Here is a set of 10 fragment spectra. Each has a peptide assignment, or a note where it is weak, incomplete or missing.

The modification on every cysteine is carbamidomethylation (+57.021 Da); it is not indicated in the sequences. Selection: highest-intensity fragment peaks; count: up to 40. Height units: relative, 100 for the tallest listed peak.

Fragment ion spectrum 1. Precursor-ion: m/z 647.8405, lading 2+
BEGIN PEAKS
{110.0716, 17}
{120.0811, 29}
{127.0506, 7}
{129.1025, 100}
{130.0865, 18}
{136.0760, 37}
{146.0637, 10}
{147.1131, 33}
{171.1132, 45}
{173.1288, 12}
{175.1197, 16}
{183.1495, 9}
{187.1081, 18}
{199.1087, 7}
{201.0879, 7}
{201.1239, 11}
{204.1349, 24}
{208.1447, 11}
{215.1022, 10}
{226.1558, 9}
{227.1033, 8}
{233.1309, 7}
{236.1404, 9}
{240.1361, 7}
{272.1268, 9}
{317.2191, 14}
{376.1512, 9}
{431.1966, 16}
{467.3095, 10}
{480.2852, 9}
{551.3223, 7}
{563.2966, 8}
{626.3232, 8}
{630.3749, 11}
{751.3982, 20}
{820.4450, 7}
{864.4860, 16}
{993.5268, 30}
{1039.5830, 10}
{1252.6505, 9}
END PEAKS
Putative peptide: [+26.0157]-M[+15.9949]KEIAEAYLGK 0.90
Error: +2.0 ppm
Explained intensity: 55%
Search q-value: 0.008
Residues the ladder does not order: M1-K2, A5-E6
Ion assignments:
129.1025	y1-H2O
130.0865	y1-NH3
136.0760	immonium Y
146.0637	a1
147.1131	y1
187.1081	y2-NH3
204.1349	y2
272.1268	int. AEA
317.2191	y3
431.1966	b3
480.2852	y4
551.3223	y5
751.3982	y7
864.4860	y8
993.5268	y9

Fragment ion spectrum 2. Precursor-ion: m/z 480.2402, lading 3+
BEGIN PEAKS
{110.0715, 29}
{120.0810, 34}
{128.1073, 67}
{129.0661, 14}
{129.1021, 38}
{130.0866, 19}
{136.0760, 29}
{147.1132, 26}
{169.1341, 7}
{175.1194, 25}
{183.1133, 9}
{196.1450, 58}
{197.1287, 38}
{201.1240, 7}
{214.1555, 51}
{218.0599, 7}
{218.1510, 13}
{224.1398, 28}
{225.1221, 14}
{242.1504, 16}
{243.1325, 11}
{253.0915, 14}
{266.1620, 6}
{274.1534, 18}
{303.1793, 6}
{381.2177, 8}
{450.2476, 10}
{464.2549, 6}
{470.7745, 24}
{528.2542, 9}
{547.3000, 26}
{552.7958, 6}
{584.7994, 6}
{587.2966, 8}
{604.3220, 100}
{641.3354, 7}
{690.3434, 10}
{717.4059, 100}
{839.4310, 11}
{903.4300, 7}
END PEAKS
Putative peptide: [+42.0106]-LDHKFDLM[+15.9949]YAK 0.65; else something else 0.35
Ion assignments:
110.0715	immonium H
120.0810	immonium F
128.1073	a1
129.1021	y1-H2O
130.0866	y1-NH3
136.0760	immonium Y
147.1132	y1
201.1240	y2-NH3
218.1510	y2
243.1325	a2
381.2177	y3
464.2549	y4-CH4SO
528.2542	y4
552.7958	y9-CH4SO^2
584.7994	y9^2
641.3354	y5
839.4310	y7-CH4SO
903.4300	y7

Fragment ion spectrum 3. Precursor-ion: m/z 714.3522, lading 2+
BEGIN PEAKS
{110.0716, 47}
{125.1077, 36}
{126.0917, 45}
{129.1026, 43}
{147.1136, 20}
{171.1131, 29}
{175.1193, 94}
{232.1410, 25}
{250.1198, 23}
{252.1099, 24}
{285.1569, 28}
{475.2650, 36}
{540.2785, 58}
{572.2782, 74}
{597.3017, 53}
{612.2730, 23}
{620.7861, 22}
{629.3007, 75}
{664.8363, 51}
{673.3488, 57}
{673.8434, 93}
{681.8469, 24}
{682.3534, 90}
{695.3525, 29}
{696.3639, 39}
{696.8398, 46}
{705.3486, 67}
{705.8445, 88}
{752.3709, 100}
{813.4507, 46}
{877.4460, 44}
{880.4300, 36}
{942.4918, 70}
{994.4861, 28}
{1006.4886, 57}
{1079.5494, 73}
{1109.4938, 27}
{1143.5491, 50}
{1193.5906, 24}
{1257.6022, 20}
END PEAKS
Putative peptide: [+42.0106]-KNHEEEM[+15.9949]LALR 0.85; else K[+42.0106]NHEEEM[+15.9949]LALR 0.05
Error: +1.7 ppm
Explained intensity: 58%
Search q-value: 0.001
Residues the ladder does not order: E5-L10
Ion assignments for the first candidate:
110.0716	immonium H
171.1131	b1
175.1193	y1
285.1569	b2
540.2785	y9-CH4SO^2
572.2782	y9^2
597.3017	y10-CH4SO^2
620.7861	y10-NH3^2
629.3007	y10^2
682.3534	p-CH4SO^2
705.3486	p-H2O^2
705.8445	p-NH3^2
813.4507	y7-CH4SO
877.4460	y7
942.4918	y8-CH4SO
1006.4886	y8
1079.5494	y9-CH4SO
1143.5491	y9
1193.5906	y10-CH4SO
1257.6022	y10

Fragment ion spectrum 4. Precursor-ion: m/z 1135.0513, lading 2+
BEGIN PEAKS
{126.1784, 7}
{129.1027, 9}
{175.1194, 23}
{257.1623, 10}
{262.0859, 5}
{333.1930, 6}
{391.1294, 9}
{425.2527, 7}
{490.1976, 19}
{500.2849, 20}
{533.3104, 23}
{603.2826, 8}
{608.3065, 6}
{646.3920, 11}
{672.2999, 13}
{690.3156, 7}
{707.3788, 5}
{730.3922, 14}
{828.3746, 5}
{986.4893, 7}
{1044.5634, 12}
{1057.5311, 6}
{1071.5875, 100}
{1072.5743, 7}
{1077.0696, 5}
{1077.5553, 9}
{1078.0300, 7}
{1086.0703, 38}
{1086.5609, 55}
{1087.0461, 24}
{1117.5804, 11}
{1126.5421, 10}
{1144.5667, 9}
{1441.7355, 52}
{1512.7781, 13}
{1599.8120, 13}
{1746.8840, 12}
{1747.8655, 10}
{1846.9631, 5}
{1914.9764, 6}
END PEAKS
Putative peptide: KQS[+79.9663]VFSAPSLSAGASAAEPLDR 0.90
Error: +4.1 ppm
Explained intensity: 39%
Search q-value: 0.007
Residues the ladder does not order: K1-Q2, S3-V4, P8-L10, G13-E18, P19-D21
Ion assignments:
175.1194	y1
257.1623	b2
425.2527	b4-H3PO4
500.2849	y4
730.3922	b7-H3PO4
828.3746	b7
986.4893	y10
1057.5311	y11
1086.0703	p-H3PO4^2
1126.5421	p-NH3^2
1144.5667	y12
1441.7355	y15
1512.7781	y16
1599.8120	y17
1746.8840	y18
1914.9764	y20-H3PO4

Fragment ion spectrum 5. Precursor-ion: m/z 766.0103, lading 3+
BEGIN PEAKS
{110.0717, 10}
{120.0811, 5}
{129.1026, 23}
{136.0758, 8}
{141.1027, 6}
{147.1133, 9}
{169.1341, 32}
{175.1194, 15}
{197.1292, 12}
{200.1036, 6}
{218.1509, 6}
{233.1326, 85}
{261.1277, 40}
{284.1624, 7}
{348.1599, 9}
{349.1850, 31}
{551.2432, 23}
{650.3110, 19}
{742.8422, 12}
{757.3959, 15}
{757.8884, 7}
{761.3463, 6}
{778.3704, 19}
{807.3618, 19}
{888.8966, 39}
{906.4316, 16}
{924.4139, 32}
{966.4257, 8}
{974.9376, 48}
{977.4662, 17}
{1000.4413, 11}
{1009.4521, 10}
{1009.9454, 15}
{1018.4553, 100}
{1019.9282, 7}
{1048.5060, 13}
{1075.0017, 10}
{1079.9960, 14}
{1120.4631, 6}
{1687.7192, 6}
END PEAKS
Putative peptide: M[+15.9949]LSTAYEQSAQAAQQVSDSSR with a sodium ion in place of a proton (+21.982 Da) (unlocalised) 0.90
Ion assignments:
136.0758	immonium Y
175.1194	y1
197.1292	b2-CH4SO
200.1036	int. AQ
233.1326	a2
261.1277	b2
284.1624	b3-CH4SO
348.1599	b3
349.1850	y3
551.2432	y5
650.3110	y6
761.3463	y7-NH3
778.3704	y7
807.3618	y15^2
888.8966	y16^2
906.4316	y8
924.4139	y17^2
966.4257	y18-NH3^2
974.9376	y18^2
977.4662	y9
1009.4521	y19-H2O^2
1009.9454	y19-NH3^2
1018.4553	y19^2
1048.5060	y10
1075.0017	y20^2
1120.4631	b10

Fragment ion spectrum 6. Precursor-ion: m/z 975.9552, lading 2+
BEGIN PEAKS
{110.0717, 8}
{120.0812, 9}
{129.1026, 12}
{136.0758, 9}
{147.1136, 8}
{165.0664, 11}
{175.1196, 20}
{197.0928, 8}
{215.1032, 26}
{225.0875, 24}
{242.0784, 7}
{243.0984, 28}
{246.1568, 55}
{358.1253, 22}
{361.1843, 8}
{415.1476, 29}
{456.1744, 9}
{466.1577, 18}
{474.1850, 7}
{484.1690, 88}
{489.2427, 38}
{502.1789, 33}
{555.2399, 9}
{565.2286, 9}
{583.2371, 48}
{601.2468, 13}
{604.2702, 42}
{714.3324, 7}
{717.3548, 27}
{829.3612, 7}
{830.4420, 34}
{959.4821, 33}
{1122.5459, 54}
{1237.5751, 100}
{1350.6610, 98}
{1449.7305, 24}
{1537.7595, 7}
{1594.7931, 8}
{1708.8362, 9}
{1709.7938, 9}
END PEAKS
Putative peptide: [+42.0106]-AEDGSVIDYELIDQDAR 0.90
Error: +5.3 ppm
Explained intensity: 86%
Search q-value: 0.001
Residues the ladder does not order: A1-E2
Ion assignments:
136.0758	immonium Y
175.1196	y1
215.1032	a2
225.0875	b2-H2O
243.0984	b2
246.1568	y2
358.1253	b3
361.1843	y3
415.1476	b4
474.1850	a5
484.1690	b5-H2O
489.2427	y4
502.1789	b5
583.2371	b6-H2O
601.2468	b6
604.2702	y5
714.3324	b7
717.3548	y6
829.3612	b8
830.4420	y7
959.4821	y8
1122.5459	y9
1237.5751	y10
1350.6610	y11
1449.7305	y12

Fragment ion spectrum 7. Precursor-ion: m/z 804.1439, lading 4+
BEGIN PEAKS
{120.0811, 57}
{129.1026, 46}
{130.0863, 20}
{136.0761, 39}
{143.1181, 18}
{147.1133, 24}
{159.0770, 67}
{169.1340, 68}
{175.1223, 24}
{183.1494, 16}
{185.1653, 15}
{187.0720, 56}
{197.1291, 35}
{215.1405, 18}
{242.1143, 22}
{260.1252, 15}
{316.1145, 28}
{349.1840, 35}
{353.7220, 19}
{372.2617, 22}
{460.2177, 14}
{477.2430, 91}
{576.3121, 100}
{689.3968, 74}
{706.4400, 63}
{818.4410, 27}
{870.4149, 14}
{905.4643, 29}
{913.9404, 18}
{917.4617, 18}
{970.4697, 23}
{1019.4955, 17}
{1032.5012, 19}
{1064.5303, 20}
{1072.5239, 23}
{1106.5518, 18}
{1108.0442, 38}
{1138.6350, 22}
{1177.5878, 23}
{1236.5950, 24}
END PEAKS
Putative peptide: DAETW[+15.9949]FLSKTEELNKEVASNSELVQSSR 0.30; else something else 0.70
Ion assignments:
120.0811	immonium F
159.0770	a2
175.1223	y1
187.0720	b2
316.1145	b3
349.1840	y3
460.2177	y4-NH3
477.2430	y4
576.3121	y5
689.3968	y6
818.4410	y7
905.4643	y8
1106.5518	y10
1177.5878	y11

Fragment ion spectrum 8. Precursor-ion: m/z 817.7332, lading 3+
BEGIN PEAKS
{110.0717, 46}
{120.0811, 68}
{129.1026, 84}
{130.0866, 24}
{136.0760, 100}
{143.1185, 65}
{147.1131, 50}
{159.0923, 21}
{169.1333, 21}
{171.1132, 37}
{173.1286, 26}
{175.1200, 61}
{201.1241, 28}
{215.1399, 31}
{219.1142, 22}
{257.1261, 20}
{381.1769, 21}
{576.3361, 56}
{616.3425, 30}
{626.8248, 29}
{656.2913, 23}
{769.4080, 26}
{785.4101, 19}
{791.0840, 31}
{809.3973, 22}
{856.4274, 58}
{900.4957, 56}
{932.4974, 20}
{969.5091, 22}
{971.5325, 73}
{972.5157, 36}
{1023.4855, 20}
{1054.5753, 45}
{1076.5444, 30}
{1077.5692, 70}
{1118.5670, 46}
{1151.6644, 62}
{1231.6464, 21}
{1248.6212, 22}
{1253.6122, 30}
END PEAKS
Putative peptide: AVTGYRDPYTEQTISLFQAM[+31.9898]K 0.40; else something else 0.60
Ion assignments:
120.0811	immonium F
129.1026	y1-H2O
130.0866	y1-NH3
136.0760	immonium Y
143.1185	a2
147.1131	y1
171.1132	b2
381.1769	y3
856.4274	y7
969.5091	y8
1023.4855	b9

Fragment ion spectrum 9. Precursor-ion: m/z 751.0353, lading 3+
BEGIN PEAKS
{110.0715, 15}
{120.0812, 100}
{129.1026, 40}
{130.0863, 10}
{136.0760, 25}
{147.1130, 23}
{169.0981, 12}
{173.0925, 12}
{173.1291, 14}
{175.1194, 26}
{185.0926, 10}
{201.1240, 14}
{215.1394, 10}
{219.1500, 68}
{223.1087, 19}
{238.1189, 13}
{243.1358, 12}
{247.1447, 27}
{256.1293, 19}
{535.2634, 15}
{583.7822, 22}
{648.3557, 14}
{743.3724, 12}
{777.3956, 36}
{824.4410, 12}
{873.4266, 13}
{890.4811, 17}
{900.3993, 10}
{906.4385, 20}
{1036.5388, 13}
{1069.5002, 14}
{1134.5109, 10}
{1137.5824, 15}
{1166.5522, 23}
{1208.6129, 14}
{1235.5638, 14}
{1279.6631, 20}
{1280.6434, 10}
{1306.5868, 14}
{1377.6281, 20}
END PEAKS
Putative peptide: VFTASPASIAATSFS[+79.9663]EDTLKK 0.50; else VFTASPASIAATSFSEDT[+79.9663]LKK 0.35; else something else 0.15
Ion assignments for the first candidate:
120.0812	immonium F
129.1026	y1-H2O
130.0863	y1-NH3
147.1130	y1
169.0981	int. PA
173.0925	int. TA
173.1291	int. SI-CO
185.0926	int. SP
201.1240	int. SI
215.1394	int. TL
219.1500	a2
238.1189	int. ASP-H2O
247.1447	b2
256.1293	int. ASP
743.3724	b8-H2O
824.4410	y16-H3PO4^2
873.4266	y16^2
900.3993	y7
1036.5388	y9-H3PO4
1134.5109	y9
1137.5824	y10-H3PO4
1208.6129	y11-H3PO4
1235.5638	y10
1279.6631	y12-H3PO4
1306.5868	y11
1377.6281	y12

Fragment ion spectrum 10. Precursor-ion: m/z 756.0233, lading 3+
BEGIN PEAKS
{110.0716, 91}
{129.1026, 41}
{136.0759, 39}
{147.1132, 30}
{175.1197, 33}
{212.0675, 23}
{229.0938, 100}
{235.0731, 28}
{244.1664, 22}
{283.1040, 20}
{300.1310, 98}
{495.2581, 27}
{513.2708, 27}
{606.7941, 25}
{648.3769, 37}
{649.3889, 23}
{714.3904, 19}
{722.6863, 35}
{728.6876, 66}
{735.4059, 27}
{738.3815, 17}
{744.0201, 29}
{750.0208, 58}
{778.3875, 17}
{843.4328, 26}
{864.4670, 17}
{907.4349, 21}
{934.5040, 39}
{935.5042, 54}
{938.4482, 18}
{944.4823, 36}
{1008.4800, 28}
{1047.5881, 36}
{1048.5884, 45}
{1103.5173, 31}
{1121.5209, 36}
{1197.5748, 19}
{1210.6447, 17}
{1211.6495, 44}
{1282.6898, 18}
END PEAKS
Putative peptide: TEELNREVAGHTEQLQM[+15.9949]SR with a sodium ion in place of a proton (+21.982 Da); the site is not settled 0.40; else something else 0.60
Ion assignments:
110.0716	immonium H
175.1197	y1
235.0731	b2-H2O
714.3904	y6-CH4SO
750.0208	p-H2O^3
778.3875	y6
843.4328	y7-CH4SO
907.4349	y7
944.4823	y8-CH4SO
1008.4800	y8
1103.5173	b10-H2O
1121.5209	b10

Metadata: Organism: Homo sapiens. Sample details: material: integrin adhesion complexes from keratinocytes; time: 72 h culture; extract: DTBP-crosslinked integrin adhesion complex isolation, in-gel trypsin digestion. Cleaved with trypsin. Source instrument: Q Exactive HF.